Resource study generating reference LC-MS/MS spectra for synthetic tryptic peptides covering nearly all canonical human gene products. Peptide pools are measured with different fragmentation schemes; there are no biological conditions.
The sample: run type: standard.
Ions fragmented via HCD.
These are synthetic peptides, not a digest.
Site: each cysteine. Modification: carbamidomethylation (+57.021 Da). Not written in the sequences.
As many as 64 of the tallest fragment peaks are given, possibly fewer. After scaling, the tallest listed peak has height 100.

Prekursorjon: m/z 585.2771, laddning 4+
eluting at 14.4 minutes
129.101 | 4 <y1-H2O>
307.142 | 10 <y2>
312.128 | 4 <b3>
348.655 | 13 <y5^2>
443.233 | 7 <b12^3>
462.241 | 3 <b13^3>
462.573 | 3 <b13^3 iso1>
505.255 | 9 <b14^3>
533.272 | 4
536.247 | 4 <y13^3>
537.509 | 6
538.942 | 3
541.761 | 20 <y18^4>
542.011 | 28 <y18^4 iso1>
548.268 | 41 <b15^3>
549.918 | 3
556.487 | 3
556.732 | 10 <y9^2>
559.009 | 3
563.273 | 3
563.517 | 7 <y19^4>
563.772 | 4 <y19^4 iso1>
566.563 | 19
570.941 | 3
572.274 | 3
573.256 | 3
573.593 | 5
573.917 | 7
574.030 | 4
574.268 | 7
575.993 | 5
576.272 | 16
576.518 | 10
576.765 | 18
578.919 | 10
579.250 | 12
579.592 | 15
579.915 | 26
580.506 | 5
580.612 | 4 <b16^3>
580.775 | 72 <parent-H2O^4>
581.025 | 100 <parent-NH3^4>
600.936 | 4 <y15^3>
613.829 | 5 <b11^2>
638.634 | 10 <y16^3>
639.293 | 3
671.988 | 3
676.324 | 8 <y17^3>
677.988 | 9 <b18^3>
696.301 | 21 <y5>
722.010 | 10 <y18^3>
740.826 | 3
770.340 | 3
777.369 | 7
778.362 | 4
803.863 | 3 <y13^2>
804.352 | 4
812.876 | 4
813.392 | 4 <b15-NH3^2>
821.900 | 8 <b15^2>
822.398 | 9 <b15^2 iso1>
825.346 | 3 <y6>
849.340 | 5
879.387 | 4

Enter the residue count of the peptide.
Residues: 20.

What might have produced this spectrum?
SSHLIGHQKTHTGEEPYECK (confidence 0.99)